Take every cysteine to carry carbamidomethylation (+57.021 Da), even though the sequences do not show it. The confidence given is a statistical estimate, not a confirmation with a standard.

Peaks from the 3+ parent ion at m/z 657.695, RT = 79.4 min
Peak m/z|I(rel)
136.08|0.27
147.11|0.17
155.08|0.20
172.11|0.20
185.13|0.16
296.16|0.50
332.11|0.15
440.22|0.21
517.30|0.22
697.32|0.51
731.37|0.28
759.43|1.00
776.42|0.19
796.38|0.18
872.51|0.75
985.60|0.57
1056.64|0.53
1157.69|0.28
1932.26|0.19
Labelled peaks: y1 147.11, a2 172.11, int(AL) 185.13, b3-NH3 296.16, int(SED) 332.11, y4 517.30, b7-H2O 697.32, y5 759.43, b8-H2O 796.38, y6 872.51, y7 985.60, y8 1056.64, y9 1157.69
Peptide call: QALASEDVTALLK[GG]QLEK, probability 0.90
Matched intensity: 80% | Protein: Lysine-specific demethylase 5D (Kdm5d, Q62240) | Residues: 1289-1305 | Organism: Mus musculus | Order not fixed by the main ion series: Q1-V8, Q14-E16

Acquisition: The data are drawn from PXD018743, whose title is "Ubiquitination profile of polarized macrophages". The biological material was derived from Mus musculus. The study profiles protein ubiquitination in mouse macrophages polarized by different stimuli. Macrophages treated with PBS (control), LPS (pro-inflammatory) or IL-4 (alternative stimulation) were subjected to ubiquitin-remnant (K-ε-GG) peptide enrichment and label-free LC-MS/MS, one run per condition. Experimental condition: material: macrophages; treatment: lipopolysaccharide; extract: K-ε-GG ubiquitin remnant peptide enrichment. Protease for the digest: trypsin. Instrument: Q Exactive, HCD.